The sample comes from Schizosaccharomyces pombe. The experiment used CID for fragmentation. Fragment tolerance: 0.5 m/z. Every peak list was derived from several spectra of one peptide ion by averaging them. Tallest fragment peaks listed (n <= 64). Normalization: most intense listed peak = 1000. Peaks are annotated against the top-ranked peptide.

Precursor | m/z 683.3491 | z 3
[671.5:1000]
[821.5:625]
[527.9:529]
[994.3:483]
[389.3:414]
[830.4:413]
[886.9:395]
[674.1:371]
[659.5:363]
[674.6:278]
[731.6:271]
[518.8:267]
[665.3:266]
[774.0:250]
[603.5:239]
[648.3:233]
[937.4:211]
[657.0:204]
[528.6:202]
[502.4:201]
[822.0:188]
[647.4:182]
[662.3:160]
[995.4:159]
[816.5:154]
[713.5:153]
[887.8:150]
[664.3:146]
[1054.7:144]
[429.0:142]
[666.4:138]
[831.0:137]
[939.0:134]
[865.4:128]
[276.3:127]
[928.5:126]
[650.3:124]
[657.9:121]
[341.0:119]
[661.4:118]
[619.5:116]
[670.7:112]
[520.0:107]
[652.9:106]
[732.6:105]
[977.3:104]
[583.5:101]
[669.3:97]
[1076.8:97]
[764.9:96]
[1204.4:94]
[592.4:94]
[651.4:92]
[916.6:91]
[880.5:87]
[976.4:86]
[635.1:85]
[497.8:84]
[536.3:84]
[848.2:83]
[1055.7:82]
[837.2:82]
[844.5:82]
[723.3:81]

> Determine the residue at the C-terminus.
Arginine, written R.

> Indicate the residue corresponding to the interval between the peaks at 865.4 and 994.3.
Taking the difference yields 128.9, in agreement with glutamate (E), residue mass 129.0.

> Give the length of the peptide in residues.
The peptide has 18 residues.

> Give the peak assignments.
276.3 → y2 +TR
389.3 → y3 +I
502.4 → y4 +I
603.5 → y5 +T
731.6 → y6 +Q
844.5 → y7 +L
1054.7 → y9 +PL
527.9 → y9++
592.4 → y10++ +E
880.5 → y15++
536.3 → b5
865.4 → b8 +SEL
994.3 → b9 +E
497.8 → b9++
1204.4 → b11 +PL
659.5 → b12++ +L
723.3 → b13++ +Q
774.0 → b14++ +T
830.4 → b15++ +I
886.9 → b16++ +I
821.5 → b15-H2O++
713.5 → y12++ or y6-H2O
937.4 → y16++ or b17++
732.6 → y6 13C
995.4 → b9 13C
1055.7 → y9 13C

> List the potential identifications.
SSNC[Carbamidomethyl]SSELEPLLQTIITR
How sure: 99%